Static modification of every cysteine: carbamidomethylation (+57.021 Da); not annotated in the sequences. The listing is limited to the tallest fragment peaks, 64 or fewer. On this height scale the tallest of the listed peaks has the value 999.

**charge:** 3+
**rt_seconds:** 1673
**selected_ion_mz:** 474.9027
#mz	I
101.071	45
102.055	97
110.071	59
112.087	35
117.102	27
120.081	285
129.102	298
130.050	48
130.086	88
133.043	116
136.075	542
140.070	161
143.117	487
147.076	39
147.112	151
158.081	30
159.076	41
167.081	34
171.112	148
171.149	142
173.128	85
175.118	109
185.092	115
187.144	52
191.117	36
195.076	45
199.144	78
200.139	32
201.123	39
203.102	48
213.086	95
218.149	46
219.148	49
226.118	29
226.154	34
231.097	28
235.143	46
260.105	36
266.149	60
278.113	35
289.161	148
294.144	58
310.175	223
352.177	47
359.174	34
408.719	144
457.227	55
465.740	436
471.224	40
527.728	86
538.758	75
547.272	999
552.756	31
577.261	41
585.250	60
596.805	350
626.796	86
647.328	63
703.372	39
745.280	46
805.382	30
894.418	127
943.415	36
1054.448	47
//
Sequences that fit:
1. ETVYNLREENR - 99%
Formula: C59H95N19O22; Calculated mass: 1421.6899 Da; Error: -2.6 ppm; Explained intensity: 47%; Cleavages seen: 8 of 10; Source protein: Golgi integral membrane protein 4 (GOLIM4, O00461); Location: 173-183; Organism: Homo sapiens
Assignments:
102.055	a1
112.087	imm. R-NH3
136.075	imm. Y
173.128	TV-CO internal
175.118	y1
201.123	TV internal
203.102	a2
213.086	b2-H2O
231.097	b2
278.113	YN internal
289.161	y2
352.177	y5²⁺
408.719	y6²⁺
457.227	y7-NH3²⁺
465.740	y7²⁺
538.758	y8-NH3²⁺
547.272	y8²⁺
596.805	y9²⁺
647.328	y10²⁺

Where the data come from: Species of origin: Homo sapiens. The proteins underwent trypsin digestion. Tandem mass spectra were obtained by HCD.